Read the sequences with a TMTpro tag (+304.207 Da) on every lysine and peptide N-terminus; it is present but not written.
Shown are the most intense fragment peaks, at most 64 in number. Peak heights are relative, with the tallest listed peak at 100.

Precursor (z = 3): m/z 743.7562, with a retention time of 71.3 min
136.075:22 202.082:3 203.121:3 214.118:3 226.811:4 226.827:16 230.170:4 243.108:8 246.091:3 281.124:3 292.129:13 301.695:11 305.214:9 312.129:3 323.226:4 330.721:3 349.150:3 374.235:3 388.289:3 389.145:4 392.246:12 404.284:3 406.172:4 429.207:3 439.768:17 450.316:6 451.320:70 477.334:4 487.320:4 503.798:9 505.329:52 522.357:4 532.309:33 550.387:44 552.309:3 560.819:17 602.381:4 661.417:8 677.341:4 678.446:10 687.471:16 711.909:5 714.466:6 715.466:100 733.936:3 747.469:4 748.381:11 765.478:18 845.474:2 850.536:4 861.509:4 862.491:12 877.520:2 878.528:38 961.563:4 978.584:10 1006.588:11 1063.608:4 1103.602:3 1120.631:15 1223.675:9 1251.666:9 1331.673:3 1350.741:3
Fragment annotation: 451.320 -> y1 +K, 550.387 -> y2 +V, 678.446 -> y3 +Q, 765.478 -> y4 +S, 978.584 -> y6 +VN, 1223.675 -> y9 +GGM, 392.246 -> b1 +S, 505.329 -> b2 +L, 602.381 -> b3 +P, 715.466 -> b4 +I, 878.528 -> b5 +Y, 1006.588 -> b6 +Q, 1063.608 -> b7 +G, 1120.631 -> b8 +G, 1251.666 -> b9 +M, 1350.741 -> b10 +V, 661.417 -> y3-NH3, 747.469 -> y4-H2O, 374.235 -> y4-H2O++, 861.509 -> y5-H2O, 862.491 -> y5-NH3, 961.563 -> y6-NH3, 487.320 -> b2-H2O, 1103.602 -> b8-NH3, 477.334 -> a2, 687.471 -> a4, 850.536 -> a5, 202.082 -> NS internal, 214.118 -> VN internal, 243.108 -> QGG internal, 246.091 -> GGM internal, 292.129 -> YQ internal, 349.150 -> YQG internal, 406.172 -> YQGG internal, 429.207 -> VNSQ internal, 136.075 -> imm Y, 305.214 -> whole tag
Hits:
- SLPIYQGGMVNSQVK | moderate, 70%
- SLPLYQGGMVNSQVK | very low, 25%
These differ only by I and L, which have the same mass.

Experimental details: Protease for the digest: trypsin. Acquired on Orbitrap Fusion Lumos.